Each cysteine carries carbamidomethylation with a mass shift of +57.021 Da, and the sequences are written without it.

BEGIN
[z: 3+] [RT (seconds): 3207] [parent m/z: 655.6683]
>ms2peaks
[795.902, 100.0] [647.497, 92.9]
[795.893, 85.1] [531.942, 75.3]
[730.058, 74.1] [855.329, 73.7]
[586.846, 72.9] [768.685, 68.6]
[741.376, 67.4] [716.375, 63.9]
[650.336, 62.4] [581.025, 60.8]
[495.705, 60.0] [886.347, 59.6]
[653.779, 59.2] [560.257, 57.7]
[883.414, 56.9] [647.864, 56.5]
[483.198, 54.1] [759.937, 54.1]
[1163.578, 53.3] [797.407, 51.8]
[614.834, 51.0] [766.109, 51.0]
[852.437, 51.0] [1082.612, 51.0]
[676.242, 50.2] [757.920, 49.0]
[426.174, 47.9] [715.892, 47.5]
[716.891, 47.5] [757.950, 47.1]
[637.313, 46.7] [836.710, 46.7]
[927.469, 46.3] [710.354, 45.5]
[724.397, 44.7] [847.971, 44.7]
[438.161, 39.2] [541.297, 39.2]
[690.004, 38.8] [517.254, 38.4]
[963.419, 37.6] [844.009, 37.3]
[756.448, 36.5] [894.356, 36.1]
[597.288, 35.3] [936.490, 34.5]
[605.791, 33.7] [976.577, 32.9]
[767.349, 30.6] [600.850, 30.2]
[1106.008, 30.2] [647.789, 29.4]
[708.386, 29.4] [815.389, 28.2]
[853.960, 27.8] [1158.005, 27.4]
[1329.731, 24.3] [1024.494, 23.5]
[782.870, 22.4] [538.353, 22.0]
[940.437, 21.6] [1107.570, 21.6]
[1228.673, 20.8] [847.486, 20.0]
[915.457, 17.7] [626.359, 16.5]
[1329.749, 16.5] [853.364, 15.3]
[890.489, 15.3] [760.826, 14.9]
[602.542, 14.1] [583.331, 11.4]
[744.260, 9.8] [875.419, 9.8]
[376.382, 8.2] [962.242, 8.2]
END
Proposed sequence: FNICTTFPIDIRPQDK
Assignment confidence: very likely, 90%
Could also be: nothing close
Modified residues: only the fixed ones
Formula: C88H137N23O26S
Monoisotopic mass: 1963.9826 Da
Error: +0.2 ppm
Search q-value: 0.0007
Organism: Candidatus Lokiarchaeum
Neutral mass: 1963.983 Da
Order not fixed by the main ion series: F1-I3, P8-D10, I11-Q14, D15-K16
Peak labels: y9^2 541.30, y10^2 614.83, y12^2 715.89, y6 756.45, y13^2 795.90, b14^2 852.44, y10 1228.67, y11 1329.73

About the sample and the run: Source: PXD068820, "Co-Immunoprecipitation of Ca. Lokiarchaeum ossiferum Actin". The sample under study is from Candidatus Lokiarchaeum ossiferum. Cleavage enzyme: trypsin. Which instrument? timsTOF HT.